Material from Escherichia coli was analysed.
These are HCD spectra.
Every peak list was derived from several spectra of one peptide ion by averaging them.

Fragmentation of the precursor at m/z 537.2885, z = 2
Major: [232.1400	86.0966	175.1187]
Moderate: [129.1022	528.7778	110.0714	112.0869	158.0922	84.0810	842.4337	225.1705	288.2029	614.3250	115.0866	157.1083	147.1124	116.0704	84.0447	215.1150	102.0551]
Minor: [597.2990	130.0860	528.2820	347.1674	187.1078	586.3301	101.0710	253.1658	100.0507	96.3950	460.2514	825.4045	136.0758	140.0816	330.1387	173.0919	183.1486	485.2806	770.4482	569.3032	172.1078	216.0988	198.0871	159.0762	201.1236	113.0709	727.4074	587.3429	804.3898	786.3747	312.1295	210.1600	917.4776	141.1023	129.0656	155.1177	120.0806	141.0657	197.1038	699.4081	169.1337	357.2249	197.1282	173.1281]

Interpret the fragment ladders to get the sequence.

Neutral mass 1072.562 Da (precursor m/z 537.2885, 2+).

y ladder as read from the C-terminus, with water plus a proton (19.018) as the base:
y1 175.1187: +156.1009 = R
y2 232.1400: +57.0213 = G
y3 347.1674: +115.0274 = perhaps D
y4 460.2514: +113.0840 = L/I
y? 804.3898: +344.1384 = a gap, left open
y? 917.4776: +113.0878 = L/I
From the last y ion to the whole peptide (MH+): 156.09 = R

b series from the N-terminal end, starting value H+ (1.007):
b? 357.2249: +356.2176 = a gap, left open
b? 485.2806: +128.0557 = Q
b? 614.3250: +129.0444 = E
b? 727.4074: +113.0824 = L/I
b? 842.4337: +115.0263 = perhaps D
Mass difference, last b ion to MH+ minus H2O: 213.13 = tentatively G + R, or N + V, order unknown

Given the precursor mass, the b ion at 357.2249 and the y ion at 804.3898 break bonds that are 87.04 apart: S

The steps fix RLSQEL[gap 115.0263]GR, where a mass stands for residues that they leave open. Leu and Ile weigh the same, so both are written L.

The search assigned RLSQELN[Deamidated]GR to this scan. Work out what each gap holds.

N[Deamidated] accounts for the 115.0263 gap (calc. 115.027).
The peptide's calculated mass is 1072.563 Da.

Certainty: 99%
Peaks accounted for: y1 at 175.12, y2 at 232.14, y3 at 347.17, y4 at 460.25, y7 at 804.39, y8 at 917.48, b3 at 357.22, b4 at 485.28, b5 at 614.33, b6 at 727.41, b7 at 842.43, y1-H2O at 157.11, y1-NH3 at 158.09, y2-NH3 at 215.12, y3-NH3 at 330.14, y7-H2O at 786.37, b2-NH3 at 253.17, b5-NH3 at 597.30, b7-NH3 at 825.40, a5 at 586.33, a6 at 699.41, p-H2O(2+) at 528.28, p-NH3(2+) at 528.78, internal LS-CO at 173.13, internal SQ-H2O at 198.09, internal LS at 201.12, internal SQ at 216.10, imm. E-H2O at 84.04, imm. L/I at 86.10, imm. Q at 101.07, imm. E at 102.06, imm. R-NH3 at 112.09, a5 isotope at 587.34